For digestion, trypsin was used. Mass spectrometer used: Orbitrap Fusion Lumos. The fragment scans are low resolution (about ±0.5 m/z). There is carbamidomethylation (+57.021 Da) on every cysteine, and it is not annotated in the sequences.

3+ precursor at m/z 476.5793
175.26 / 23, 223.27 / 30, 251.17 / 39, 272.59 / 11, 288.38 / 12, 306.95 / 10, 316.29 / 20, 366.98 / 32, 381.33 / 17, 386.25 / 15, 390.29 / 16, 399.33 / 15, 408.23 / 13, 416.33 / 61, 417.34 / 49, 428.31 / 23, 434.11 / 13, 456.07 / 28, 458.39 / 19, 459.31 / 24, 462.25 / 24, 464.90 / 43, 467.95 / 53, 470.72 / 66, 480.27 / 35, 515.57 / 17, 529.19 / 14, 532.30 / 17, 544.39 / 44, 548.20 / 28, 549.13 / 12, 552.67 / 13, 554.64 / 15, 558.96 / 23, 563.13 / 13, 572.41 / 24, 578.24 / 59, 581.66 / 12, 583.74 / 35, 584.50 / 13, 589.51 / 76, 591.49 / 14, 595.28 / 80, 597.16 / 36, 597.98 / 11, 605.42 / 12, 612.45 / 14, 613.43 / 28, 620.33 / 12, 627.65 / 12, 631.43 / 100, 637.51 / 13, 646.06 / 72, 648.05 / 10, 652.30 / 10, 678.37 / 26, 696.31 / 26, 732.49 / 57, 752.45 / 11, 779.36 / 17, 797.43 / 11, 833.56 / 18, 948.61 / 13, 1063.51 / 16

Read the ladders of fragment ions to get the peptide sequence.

A neutral mass of 1426.716 Da follows from the precursor at m/z 476.5793 with charge 3+.

y ladder (C-terminus first), start = water + proton (19.018):
y1 175.26: +156.24 = R
y2 288.38: +113.12 = L/I
y3 416.33: +127.95 = K/Q
y4 544.39: +128.06 = K/Q
y5 631.43: +87.04 = S
y6 732.49: +101.06 = T
y7 833.56: +101.07 = T
y8 948.61: +115.05 = D
y9 1063.51: +114.90 = D
Final y -> MH+: 364.21 = a gap, left open

From a start of one proton (1.007), the b ions read from the N-terminal end:
b2 251.17: +250.16 = perhaps H + L/I, or S + Y (order unknown)
b4 480.27: +229.10 = perhaps D + N, or K/Q + T (order unknown)
b5 595.28: +115.01 = D
b6 696.31: +101.03 = T
b7 797.43: +101.12 = T

b 251.17 plus y 1063.51 differs from the neutral mass plus two protons by 114.05 = N

Sequence with mass gaps: [gap 250.16]NDDTTS(K/Q)(K/Q)LR. L is written for L/I.

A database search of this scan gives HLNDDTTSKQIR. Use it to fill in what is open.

HL accounts for the 250.16 gap (calc. 250.143).
Calculated mass 1426.716 Da; observed 1426.716 Da.

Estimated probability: 99%
Identified fragments: y1 (175.26), y2 (288.38), y3 (416.33), y4 (544.39), y5 (631.43), y5++ (316.29), y6 (732.49), y6++ (366.98), y7 (833.56), y8 (948.61), y9 (1063.51), y9++ (532.30), y10++ (589.51), y11++ (646.06), b2 (251.17), b4 (480.27), b5 (595.28), b6 (696.31), b7 (797.43), b11++ (627.65), y5-H2O (613.43), b4-H2O (462.25), b5-NH3 (578.24), b6-H2O (678.37), b7-H2O (779.36), b7-H2O++ (390.29), a2 (223.27), b7++ or y3-NH3 (399.33), parent-H2O+++ (470.72)